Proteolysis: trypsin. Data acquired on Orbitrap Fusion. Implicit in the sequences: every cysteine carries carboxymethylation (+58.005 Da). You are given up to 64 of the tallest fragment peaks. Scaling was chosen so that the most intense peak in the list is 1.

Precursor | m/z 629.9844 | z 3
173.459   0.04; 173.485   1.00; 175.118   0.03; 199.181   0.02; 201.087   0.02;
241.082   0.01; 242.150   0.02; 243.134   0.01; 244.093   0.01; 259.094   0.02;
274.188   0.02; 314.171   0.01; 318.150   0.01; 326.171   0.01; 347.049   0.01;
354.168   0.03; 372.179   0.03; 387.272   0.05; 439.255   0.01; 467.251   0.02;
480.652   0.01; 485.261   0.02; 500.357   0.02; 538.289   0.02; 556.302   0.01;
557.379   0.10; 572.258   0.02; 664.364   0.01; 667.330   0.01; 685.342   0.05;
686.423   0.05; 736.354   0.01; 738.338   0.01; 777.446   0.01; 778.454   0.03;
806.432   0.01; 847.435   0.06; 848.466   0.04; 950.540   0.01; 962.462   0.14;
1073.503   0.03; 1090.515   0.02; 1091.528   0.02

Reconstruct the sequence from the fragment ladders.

A precursor at m/z 629.9844 with charge 3+ means a neutral mass of 1886.931 Da.

y series (read from the C-terminus; start 19.018, water plus a proton):
y1 175.118: +156.100 = R
y2 274.188: +99.070 = V
y3 387.272: +113.084 = L/I
y4 500.357: +113.085 = L/I
y5 557.379: +57.022 = G
y6 686.423: +129.044 = E
y7 847.435: +161.012 = C(+58.01)
y8 962.462: +115.027 = D
y9 1090.515: +128.053 = Q
Difference between MH+ and the last y ion: 797.42 = an unassigned stretch

In the b series, reading runs from the N-terminus and begins at a proton (1.007):
b2 259.094: +258.087 = maybe C(+58.01) + P, or E + E; order not shown
b3 372.179: +113.085 = L/I
b4 485.261: +113.082 = L/I
b5 556.302: +71.041 = A
b6 685.342: +129.040 = E

The complement of y 1090.515 lies 113.09 from b 685.342: L/I

So far the sequence reads <gap 258.087>LLAELQDCEGLLVR, with masses in place of the unread parts. Mass does not tell L from I, so L stands for either.

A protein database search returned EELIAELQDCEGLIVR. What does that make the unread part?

258.087 = EE (calculated 258.085)
Total: 1886.930 Da calculated, 1886.931 Da from the precursor.

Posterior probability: 99%
Peak annotations: y(1)+ at 175.12, b(2)-H2O+ at 241.08, b(2)+ at 259.09, y(2)+ at 274.19, internal-IAE at 314.17, b(3)-H2O+ at 354.17, b(3)+ at 372.18, y(3)+ at 387.27, b(4)-H2O+ at 467.25, b(4)+ at 485.26, y(4)+ at 500.36, b(5)-H2O+ at 538.29, b(5)+ at 556.30, y(5)+ at 557.38, b(6)-H2O+ at 667.33, b(6)+ at 685.34, y(6)+ at 686.42, y(14)-H2O++ at 806.43, y(7)+ at 847.44, y(8)+ at 962.46, y(9)-NH3+ at 1073.50, y(9)+ at 1090.52, y(9)+ iso1 at 1091.53